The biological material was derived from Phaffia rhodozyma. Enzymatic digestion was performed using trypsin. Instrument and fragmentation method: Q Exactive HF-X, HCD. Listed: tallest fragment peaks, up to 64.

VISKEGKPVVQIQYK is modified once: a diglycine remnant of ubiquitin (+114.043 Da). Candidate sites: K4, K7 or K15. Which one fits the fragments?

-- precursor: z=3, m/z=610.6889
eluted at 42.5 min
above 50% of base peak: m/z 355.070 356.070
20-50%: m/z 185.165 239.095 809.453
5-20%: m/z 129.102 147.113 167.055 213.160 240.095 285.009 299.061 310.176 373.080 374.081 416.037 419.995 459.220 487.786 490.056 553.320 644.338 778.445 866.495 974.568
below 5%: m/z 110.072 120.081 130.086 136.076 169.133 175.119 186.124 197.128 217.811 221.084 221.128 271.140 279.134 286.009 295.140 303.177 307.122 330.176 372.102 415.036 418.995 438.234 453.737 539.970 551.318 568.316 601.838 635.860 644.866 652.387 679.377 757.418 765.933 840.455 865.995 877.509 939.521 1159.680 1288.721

Modification site K4, peptide VISK[GG]EGKPVVQIQYK. Checked against y11++ at 644.866, y10 at 1159.680 and y11 at 1288.721: K4 fits, no fit for K7. Ion(s) y2 at 310.176, y6 at 778.445 and y8 at 974.568: match for K4, no match for K15.

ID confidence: confident, 99%
Ions assigned: 129.102 is y1-H2O, 130.086 is y1-NH3, 136.076 is imm(Y), 147.113 is y1, 185.165 is a2, 213.160 is b2, 310.176 is y2, 438.234 is y3, 459.220 is internal-SK[GG]E, 487.786 is y8++, 539.970 is y13+++, 551.318 is y4, 635.860 is y11-H2O++, 644.866 is y11++, 679.377 is y5, 757.418 is y12-NH3++, 765.933 is y12++, 778.445 is y6, 809.453 is y13++, 865.995 is y14++, 866.495 is y14++ M+1, 877.509 is y7, 974.568 is y8, 1159.680 is y10, 1288.721 is y11